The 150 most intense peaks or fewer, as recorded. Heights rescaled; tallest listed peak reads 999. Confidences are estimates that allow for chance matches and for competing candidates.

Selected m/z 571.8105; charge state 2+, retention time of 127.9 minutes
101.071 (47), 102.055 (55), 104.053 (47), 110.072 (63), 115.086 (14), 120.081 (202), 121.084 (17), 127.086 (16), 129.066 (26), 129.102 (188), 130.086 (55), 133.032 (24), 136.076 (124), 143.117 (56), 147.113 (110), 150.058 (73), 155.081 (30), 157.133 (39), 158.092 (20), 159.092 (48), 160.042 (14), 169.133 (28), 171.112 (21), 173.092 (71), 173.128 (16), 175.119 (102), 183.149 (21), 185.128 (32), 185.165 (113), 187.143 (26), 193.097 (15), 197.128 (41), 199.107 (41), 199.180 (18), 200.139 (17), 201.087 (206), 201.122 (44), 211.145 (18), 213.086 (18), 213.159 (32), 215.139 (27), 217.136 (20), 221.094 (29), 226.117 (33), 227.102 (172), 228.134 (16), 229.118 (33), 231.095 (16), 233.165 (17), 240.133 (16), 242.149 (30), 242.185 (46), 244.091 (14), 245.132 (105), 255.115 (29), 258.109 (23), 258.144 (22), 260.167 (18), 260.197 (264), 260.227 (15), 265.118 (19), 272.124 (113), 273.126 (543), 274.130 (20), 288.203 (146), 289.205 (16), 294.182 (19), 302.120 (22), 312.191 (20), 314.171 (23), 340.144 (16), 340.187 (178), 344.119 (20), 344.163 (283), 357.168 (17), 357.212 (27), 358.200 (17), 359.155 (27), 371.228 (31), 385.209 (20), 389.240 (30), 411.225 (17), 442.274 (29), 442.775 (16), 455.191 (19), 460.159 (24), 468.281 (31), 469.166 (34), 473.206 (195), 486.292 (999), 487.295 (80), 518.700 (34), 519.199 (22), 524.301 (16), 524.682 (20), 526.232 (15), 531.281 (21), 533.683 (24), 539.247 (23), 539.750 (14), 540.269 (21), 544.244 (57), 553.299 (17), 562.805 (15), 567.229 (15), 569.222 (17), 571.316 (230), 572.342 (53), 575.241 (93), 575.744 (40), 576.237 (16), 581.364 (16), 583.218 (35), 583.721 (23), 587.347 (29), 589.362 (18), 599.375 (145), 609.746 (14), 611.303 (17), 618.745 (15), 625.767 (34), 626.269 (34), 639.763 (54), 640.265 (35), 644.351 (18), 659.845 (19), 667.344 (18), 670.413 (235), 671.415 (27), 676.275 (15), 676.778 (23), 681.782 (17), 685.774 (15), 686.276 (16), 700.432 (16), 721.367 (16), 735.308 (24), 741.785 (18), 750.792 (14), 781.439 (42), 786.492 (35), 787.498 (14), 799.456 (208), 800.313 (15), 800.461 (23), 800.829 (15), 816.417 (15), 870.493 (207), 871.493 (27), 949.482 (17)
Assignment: [Formyl]-MIAEAIPELK
Confidence in the match: 0.85
Modified residues: formylation on the N-terminus | Formula: C51H87N11O16S | Theoretical neutral mass: 1141.6053 Da | Error: +1.0 ppm | Share of listed intensity explained: 60% | Backbone bonds with an ion: 9 of 9 | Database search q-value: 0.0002 | From protein: Malate dehydrogenase, mitochondrial (Mdh2, P08249) | Residues: 315-324 | Organism: Mus musculus | Measured neutral mass: 1141.606 Da | Residues whose order the peaks leave open: none
Assignments:
m/z 102.055: immonium E
m/z 104.053: immonium M
m/z 129.102: y1-H2O
m/z 130.086: y1-NH3
m/z 147.113: y1
m/z 157.133: int. IA-CO
m/z 160.042: b1
m/z 173.092: int. AE-CO
m/z 183.149: int. IP-CO
m/z 185.128: int. IA
m/z 199.107: int. PE-CO
m/z 201.087: int. AE
m/z 211.145: int. IP
m/z 227.102: int. PE
m/z 242.185: y2-H2O
m/z 245.132: a2
m/z 255.115: b2-H2O
m/z 260.197: y2
m/z 272.124: int. AEA
m/z 273.126: b2
m/z 274.130: b2 isotope
m/z 314.171: int. IAE
m/z 340.187: int. IPE
m/z 344.163: b3
m/z 371.228: y3-H2O
m/z 385.209: int. IAEA
m/z 389.240: y3
m/z 411.225: int. EAIP
m/z 455.191: b4-H2O
m/z 468.281: y4-H2O
m/z 473.206: b4
m/z 486.292: y4
m/z 487.295: y4 isotope
m/z 526.232: b5-H2O
m/z 544.244: b5
m/z 562.805: precursor-H2O++
m/z 581.364: y5-H2O
m/z 599.375: y5
m/z 670.413: y6
m/z 671.415: y6 isotope
m/z 781.439: y7-H2O
m/z 799.456: y7
m/z 800.461: y7 isotope
m/z 870.493: y8
m/z 871.493: y8 isotope

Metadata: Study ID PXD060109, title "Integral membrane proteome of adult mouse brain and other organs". In terms of species, the sample is from Mus musculus. Sample conditions: genotype: wild type; material: skeletal muscle; extract: integral membrane fraction (carbonate-extracted); time: adult. The proteins underwent trypsin digestion.